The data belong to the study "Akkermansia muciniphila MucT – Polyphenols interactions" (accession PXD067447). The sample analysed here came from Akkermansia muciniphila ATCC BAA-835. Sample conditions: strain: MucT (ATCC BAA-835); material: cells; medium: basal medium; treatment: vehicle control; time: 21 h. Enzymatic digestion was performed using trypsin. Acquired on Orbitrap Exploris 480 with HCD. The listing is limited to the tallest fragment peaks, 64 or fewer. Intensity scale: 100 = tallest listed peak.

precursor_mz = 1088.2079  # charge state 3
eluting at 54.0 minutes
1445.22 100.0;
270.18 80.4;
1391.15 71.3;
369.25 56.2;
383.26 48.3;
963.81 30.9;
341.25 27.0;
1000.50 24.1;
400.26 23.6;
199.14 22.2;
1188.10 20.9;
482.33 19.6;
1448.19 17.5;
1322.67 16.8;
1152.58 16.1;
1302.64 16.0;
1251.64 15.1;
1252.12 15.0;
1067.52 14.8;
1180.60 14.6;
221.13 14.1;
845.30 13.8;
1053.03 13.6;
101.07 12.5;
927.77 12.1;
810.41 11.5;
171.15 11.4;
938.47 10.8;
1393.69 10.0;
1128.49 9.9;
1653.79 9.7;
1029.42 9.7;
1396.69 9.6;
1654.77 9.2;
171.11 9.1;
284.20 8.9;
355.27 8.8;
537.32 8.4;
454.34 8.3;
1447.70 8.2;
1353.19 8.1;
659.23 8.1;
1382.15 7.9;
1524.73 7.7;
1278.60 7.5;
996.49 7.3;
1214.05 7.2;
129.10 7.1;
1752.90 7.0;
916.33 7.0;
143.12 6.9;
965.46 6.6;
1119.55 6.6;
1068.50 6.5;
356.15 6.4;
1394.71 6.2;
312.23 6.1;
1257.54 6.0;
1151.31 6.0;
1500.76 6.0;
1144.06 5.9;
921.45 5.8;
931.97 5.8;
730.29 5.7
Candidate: VVAVLPEEGMDADALVEMAAALEQGSEHPVGK
Certainty: 99%
Precursor error: +3.7 ppm | Bond coverage: 16 of 31 | Order not fixed by the main ion series: P6-M10, D11-V16, G25-E27, P29-K32
Assigned peaks: 101.07: Q immonium, 129.10: y1-H2O, 143.12: VA-CO internal, 171.11: VA internal, 171.15: a2, 199.14: b2, 270.18: b3, 284.20: AVL internal, 341.25: a4, 356.15: PEE internal, 369.25: b4, 383.26: VAVL internal, 400.26: y4, 454.34: a5, 482.33: b5, 537.32: y5, 810.41: y8, 921.45: y9-NH3, 938.47: y9, 1053.03: y21-H2O^2, 1067.52: y10, 1119.55: y22^2, 1180.60: y11, 1251.64: y12, 1322.67: y13, 1382.15: y27-H2O^2, 1391.15: y27^2, 1393.69: y14, 1447.70: y28^2, 1448.19: y28^2+i, 1524.73: y15, 1653.79: y16